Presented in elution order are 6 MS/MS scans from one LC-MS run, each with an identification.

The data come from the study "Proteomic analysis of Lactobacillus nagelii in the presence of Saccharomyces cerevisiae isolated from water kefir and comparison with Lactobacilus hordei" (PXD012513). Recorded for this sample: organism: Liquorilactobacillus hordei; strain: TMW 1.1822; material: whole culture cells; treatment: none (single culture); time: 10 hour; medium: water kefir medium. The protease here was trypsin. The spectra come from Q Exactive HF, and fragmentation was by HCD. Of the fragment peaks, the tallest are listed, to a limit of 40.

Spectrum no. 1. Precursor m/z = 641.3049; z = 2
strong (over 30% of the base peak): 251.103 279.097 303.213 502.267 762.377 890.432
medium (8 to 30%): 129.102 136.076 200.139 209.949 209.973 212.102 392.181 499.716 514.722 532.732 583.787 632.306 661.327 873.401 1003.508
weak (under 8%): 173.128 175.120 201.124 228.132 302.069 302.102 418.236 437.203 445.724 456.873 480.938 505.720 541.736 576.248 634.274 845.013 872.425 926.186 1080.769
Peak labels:
303.21	y(2)
418.24	y(3)
661.33	y(5)
762.38	y(6)
890.43	y(7)
445.72	y(7)++
1003.51	y(8)
502.27	y(8)++
583.79	y(9)++
279.10	b(2)
392.18	b(3)
129.10	y(1)-H2O
872.43	y(7)-H2O
873.40	y(7)-NH3
437.20	y(7)-NH3++
251.10	a(2)
632.31	prec-H2O++
136.08	immonium Y
Candidate: DYLQTNEDRK - very high
Intensity explained: 71%; Protein: Protein tyrosine phosphatase (BSQ49_00540, A0A3S6QLX3); Residues the ladder does not order: N6-E7, R9-K10

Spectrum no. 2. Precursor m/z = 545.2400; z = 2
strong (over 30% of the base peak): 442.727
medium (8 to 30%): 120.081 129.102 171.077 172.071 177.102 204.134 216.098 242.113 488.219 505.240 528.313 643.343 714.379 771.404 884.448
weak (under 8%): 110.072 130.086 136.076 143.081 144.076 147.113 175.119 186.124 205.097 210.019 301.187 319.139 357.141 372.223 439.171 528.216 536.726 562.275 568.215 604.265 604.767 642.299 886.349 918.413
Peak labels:
147.11	y(1)
204.13	y(2)
505.24	y(4)
642.30	y(5)
918.41	y(7)
488.22	y(8)++
172.07	b(2)
319.14	b(3)
886.35	b(7)
129.10	y(1)-H2O
130.09	y(1)-NH3
186.12	y(2)-H2O
568.22	b(5)-NH3
144.08	a(2)
536.73	prec-NH3++
439.17	int(HWD)
110.07	immonium H
120.08	immonium F
Candidate: NGFEHWDGK - very high
Intensity explained: 35%; Protein: Sulfurtransferase (BSQ49_07710, A0A3Q8C9W4); Residues the ladder does not order: W6-D7

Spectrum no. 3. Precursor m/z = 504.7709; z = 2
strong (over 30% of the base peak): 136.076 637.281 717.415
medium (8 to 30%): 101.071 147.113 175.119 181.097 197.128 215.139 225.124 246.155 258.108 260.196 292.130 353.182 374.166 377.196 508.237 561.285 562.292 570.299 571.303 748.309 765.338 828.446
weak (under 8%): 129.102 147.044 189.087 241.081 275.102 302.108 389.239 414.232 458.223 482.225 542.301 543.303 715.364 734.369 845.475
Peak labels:
147.11	y(1)
260.20	y(2)
389.24	y(3)
717.42	y(6)
845.48	y(7)
292.13	b(2)
129.10	y(1)-H2O
828.45	y(7)-NH3
414.23	y(7)-H2O++
275.10	b(2)-NH3
458.22	int(SLQE)
101.07	immonium Q
136.08	immonium Y
Candidate: YQSLQELK - very high
Intensity explained: 41%; Protein: Glutamate ABC transporter substrate-binding protein (BSQ49_12320, A0A3Q8CYI4); Residues the ladder does not order: S3-Q5

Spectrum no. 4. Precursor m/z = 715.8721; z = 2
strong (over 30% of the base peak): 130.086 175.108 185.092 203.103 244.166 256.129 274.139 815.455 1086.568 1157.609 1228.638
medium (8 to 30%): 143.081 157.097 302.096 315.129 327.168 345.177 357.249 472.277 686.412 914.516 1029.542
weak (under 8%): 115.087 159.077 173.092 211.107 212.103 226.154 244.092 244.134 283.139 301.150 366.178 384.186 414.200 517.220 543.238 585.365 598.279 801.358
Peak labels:
244.17	y(2)
357.25	y(3)
472.28	y(4)
585.37	y(5)
686.41	y(6)
815.46	y(7)
914.52	y(8)
1029.54	y(9)
1086.57	y(10)
1157.61	y(11)
1228.64	y(12)
203.10	b(2)
274.14	b(3)
345.18	b(4)
517.22	b(6)
130.09	y(1)-NH3
226.15	y(2)-H2O
185.09	b(2)-H2O
256.13	b(3)-H2O
327.17	b(4)-H2O
384.19	b(5)-H2O
598.28	b(7)-H2O
175.11	a(2)
115.09	int(AA-CO)
143.08	int(AA)
173.09	int(TA)
244.09	int(AGD)
301.15	int(TAAG)
315.13	int(AAGD)
Candidate: TTAAGDVETIDLPK - very high
Intensity explained: 92%; Protein: Phosphoglucomutase (BSQ49_03095, A0A3Q8C8Z5); Residues the ladder does not order: P13-K14

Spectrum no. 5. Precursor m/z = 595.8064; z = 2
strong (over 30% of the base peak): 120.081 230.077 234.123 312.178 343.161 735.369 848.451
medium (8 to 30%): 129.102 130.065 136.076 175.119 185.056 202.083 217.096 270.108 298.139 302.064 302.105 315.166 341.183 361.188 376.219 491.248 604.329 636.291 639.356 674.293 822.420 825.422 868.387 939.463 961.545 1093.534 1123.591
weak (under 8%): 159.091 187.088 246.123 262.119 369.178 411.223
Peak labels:
376.22	y(4)
491.25	y(5)
246.12	y(5)++
604.33	y(6)
735.37	y(7)
848.45	y(8)
961.55	y(9)
230.08	b(2)
343.16	b(3)
129.10	y(1)-H2O
939.46	b(9)-H2O
202.08	a(2)
315.17	a(3)
Candidate: DNIIMLDAASK - very high
Intensity explained: 44%; Protein: cysteine-S-conjugate beta-lyase (BSQ49_09950, A0A3S6QQV0); Residues the ladder does not order: D1-N2, A8-K11

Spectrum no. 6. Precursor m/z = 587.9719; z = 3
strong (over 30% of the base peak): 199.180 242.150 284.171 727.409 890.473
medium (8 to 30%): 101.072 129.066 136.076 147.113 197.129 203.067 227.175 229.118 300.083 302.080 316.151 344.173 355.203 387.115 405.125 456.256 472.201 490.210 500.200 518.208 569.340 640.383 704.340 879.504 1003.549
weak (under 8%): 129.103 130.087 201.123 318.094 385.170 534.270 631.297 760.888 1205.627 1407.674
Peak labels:
147.11	y(1)
284.17	y(2)
456.26	y(4)
569.34	y(5)
640.38	y(6)
727.41	y(7)
890.47	y(8)
1003.55	y(9)
1205.63	y(11)
704.34	y(13)++
760.89	y(14)++
129.07	b(2)
242.15	b(3)
129.10	y(1)-H2O
130.09	y(1)-NH3
101.07	a(2)
199.18	int(LI-CO)
201.12	int(SL)
203.07	int(DS)
227.18	int(LI)
229.12	int(ID)
300.08	int(DSD-H2O)
316.15	int(IDS)
318.09	int(DSD)
405.13	int(DSDS)
136.08	immonium Y
Candidate: GALIDSDSLYSALTAHK - very high
Intensity explained: 77%; Protein: Lactate dehydrogenase (BSQ49_09040, A0A3S6QVK1); Residues the ladder does not order: G1-A2, D5-S6, D7-S8, T14-A15